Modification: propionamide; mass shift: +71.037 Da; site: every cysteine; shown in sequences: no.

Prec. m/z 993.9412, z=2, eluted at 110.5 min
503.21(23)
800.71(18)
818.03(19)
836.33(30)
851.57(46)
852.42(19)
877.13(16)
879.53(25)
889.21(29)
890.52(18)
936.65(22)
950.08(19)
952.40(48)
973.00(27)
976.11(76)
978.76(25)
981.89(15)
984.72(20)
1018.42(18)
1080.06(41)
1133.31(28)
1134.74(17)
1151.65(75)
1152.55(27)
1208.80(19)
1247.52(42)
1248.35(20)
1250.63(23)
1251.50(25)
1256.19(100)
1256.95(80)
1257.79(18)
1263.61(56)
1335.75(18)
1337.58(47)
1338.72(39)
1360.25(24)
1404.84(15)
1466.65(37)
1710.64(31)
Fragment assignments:
- b4-18 or y4-17, 503.21
- b7, 836.33
- y7, 851.57
- y7+i, 852.42
- b8-18, 889.21
- y8, 952.40
- parent-18^2, 984.72
- b9-17, 1018.42
- y10, 1151.65
- y10+i, 1152.55
- y11, 1250.63
- y12, 1337.58
- y12+i, 1338.72
- y13, 1466.65
- y15, 1710.64
Top hit: EM(ox)IMESVAQTSEDLMEK
Est. probability: 70%
Next best: EMIM(ox)ESVAQTSEDLMEK - 30%
Protein: Elongation factor G (fusA, A0A4P9CBN8)
Observed mass: 1985.868 Da

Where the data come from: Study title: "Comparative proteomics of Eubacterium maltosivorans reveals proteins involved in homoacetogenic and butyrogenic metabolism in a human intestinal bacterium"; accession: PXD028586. The sample was obtained from Eubacterium maltosivorans. Recorded for this sample: material: cells; time: late exponential phase. Protease used: trypsin. The fragmentation method was CID, and the measurements were made on LTQ Orbitrap. Fragment tolerance: 0.5 m/z.